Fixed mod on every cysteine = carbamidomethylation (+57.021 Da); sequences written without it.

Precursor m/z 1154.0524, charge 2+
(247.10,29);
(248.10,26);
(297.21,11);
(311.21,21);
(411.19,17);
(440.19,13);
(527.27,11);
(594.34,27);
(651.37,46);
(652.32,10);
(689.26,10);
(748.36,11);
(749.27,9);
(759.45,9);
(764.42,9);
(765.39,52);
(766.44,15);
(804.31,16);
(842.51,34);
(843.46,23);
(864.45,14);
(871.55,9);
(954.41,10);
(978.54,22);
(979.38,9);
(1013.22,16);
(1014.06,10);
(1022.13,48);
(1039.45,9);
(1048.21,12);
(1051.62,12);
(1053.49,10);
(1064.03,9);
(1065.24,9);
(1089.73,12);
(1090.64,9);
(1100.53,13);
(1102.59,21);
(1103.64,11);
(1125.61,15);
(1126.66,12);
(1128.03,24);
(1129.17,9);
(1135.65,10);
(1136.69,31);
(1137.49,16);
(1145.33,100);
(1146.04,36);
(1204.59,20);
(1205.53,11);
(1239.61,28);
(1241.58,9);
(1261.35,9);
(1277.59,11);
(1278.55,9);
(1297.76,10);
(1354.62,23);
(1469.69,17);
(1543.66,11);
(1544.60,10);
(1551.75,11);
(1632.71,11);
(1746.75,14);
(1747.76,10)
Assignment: QK[+8.0142]PAQNYDDNFNVNGPGEGVK[+8.0142]
Conf.: 99%
Other candidates: none in contention
Modified residues: a heavy SILAC label on K2 and a heavy SILAC label on K21
Formula: C86[13C]12H147N25[15N]4O35
Monoisotopic mass: 2306.0898 Da
Precursor mass error: +0.2 ppm
Intensity explained: 48%
Protein match: DnaJ homolog subfamily C member 21 (DNAJC21, Q5F1R6)
Residues: 391-411
Taxon: Homo sapiens
Neutral mass: 2306.090 Da
Order taken from the database: Q1-K2, P3-Q5, P16-G17, G19-K21
Peak assignments:
| m/z | ion |
|---|---|
| 311.21 | y3 |
| 440.19 | y4 |
| 594.34 | y6 |
| 651.37 | y7 |
| 765.39 | y8 |
| 864.45 | y9 |
| 978.54 | y10 |
| 1125.61 | y11 |
| 1239.61 | y12 |
| 1354.62 | y13 |
| 1469.69 | y14 |
| 1632.71 | y15 |
| 1746.75 | y16 |
| 1022.13 | y19++ |
| 748.36 | y8-NH3 |
| 247.10 | b2-H2O |
| 1145.33 | prec-H2O++ |
| 652.32 | y7 isotope |
| 766.44 | y8 isotope |
| 979.38 | y10 isotope |
| 1126.66 | y11 isotope |
| 1747.76 | y16 isotope |

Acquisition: The analysed material came from Homo sapiens. Spectra from Orbitrap Fusion. Expect fragment mass errors of up to 0.5 m/z.